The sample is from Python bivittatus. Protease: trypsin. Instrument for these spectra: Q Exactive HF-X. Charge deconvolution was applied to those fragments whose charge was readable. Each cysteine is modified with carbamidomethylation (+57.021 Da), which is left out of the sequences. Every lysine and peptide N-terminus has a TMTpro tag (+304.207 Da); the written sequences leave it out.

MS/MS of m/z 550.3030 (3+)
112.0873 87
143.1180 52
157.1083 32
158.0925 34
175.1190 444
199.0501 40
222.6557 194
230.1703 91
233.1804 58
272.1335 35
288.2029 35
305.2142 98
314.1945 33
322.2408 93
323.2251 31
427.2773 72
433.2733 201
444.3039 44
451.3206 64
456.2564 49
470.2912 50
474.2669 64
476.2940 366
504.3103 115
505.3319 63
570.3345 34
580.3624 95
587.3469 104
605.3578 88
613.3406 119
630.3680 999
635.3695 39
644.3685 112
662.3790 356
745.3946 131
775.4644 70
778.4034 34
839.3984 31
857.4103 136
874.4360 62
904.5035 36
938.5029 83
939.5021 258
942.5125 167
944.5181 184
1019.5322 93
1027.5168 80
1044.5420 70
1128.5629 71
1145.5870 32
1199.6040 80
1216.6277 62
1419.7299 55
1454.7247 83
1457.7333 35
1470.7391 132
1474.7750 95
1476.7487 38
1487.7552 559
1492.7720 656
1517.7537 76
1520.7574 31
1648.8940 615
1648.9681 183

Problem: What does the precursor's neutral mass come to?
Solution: The expression (m/z − 1.00728) × 3 evaluates to 1647.887 Da.

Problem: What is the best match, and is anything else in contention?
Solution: QATGIEDGELRR
Reliability: 99%

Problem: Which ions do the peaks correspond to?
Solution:
112.0873  Imm-R-NH3
157.1083  y1-H2O
158.0925  y1-NH3
175.1190  y1
222.6557  y3 2+
305.2142  whole tag
314.1945  y2-NH3
427.2773  y3-NH3
433.2733  b1
444.3039  y3
456.2564  int GELR
504.3103  b2
587.3469  b3-H2O
605.3578  b3
613.3406  y5-NH3
630.3680  y5
644.3685  b4-H2O
662.3790  b4
745.3946  y6
775.4644  b5
857.4103  y7-NH3
874.4360  y7
904.5035  b6
1019.5322  b7
1027.5168  y9-NH3
1044.5420  y9
1128.5629  y10-NH3
1145.5870  y10
1199.6040  y11-NH3
1216.6277  y11
1474.7750  b11
1648.8940  parent

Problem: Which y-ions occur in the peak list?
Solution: y1, y3, y5, y6, y7, y9, y10 and y11.

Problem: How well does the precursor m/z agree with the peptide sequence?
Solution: Theoretical m/z 550.3028; mass error +0.4 ppm.